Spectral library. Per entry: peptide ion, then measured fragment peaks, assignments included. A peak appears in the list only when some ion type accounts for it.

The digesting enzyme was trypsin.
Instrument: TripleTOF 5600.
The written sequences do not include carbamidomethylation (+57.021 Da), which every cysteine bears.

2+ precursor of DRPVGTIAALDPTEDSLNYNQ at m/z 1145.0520
2289.101/100 = precursor
1109.597/17 = b11
994.564/11 = b10
1180.515/8 = y10
1295.536/5 = y11
1751.888/4 = b17
810.447/4 = b8
739.404/4 = b7
881.481/3 = b9
1865.922/3 = b18
538.222/3 = y4
2028.991/3 = b19
1551.765/3 = b15
261.119/2 = y2
424.184/2 = y3
468.258/2 = b4
1436.750/2 = b14
1408.606/2 = y12
2143.012/2 = b20
966.566/2 = a10
272.137/2 = b2
1479.665/1 = y13
1163.494/1 = y10-NH3
1278.504/1 = y11-NH3
1550.687/1 = y14
738.342/1 = y6
1638.791/1 = b16
1307.683/1 = b13
521.206/1 = y4-NH3
1821.831/1 = y17
Estimated confidence: almost certain, 99%

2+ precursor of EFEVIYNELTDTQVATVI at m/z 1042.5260
1934.943/100 = b17-H2O
1952.958/37 = b17
505.228/33 = b4
618.311/31 = b5
1835.870/21 = b16-H2O
406.164/19 = b3
1034.017/18 = precursor-NH3++
1137.531/17 = b9
1024.482/16 = b8
1853.877/14 = b16
1582.705/12 = b13
895.416/11 = b7
1681.772/10 = b14
487.213/9 = b4-H2O
1238.573/8 = b10
1353.600/8 = b11
1454.688/6 = b12
947.522/6 = y9
630.381/6 = y6
1752.826/6 = b15
1448.724/6 = y13-H2O
1466.719/6 = y13
342.204/5 = int EVI
388.152/5 = b3-H2O
877.407/5 = b7-H2O
1564.747/5 = b13-H2O
502.315/5 = y5
249.120/5 = a2
1335.590/5 = b11-H2O
1210.596/4 = a10
1189.643/4 = y11
Estimated confidence: almost certain, 99%

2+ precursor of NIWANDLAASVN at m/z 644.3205
200.139/100 = a2
881.424/84 = b8-NH3
414.211/73 = b3
133.062/65 = y1
714.320/65 = b6
827.399/65 = b7
228.135/62 = b2
969.488/58 = b9
485.250/58 = b4
159.092/42 = immonium W
810.376/42 = b7-NH3
397.184/40 = b3-NH3
1056.514/38 = b10
319.159/35 = y3
1039.470/35 = b10-NH3
898.443/35 = b8
1038.499/31 = b10-H2O
582.264/31 = b5-NH3
952.446/28 = b9-NH3
390.200/27 = y4
232.129/27 = y2
343.165/27 = int NDL
1060.512/27 = y10
461.239/25 = y5
468.225/23 = b4-NH3
697.302/21 = b6-NH3
301.116/20 = int AND
857.388/17 = y9-NH3
1137.553/15 = b11-H2O
Estimated confidence: almost certain, 99%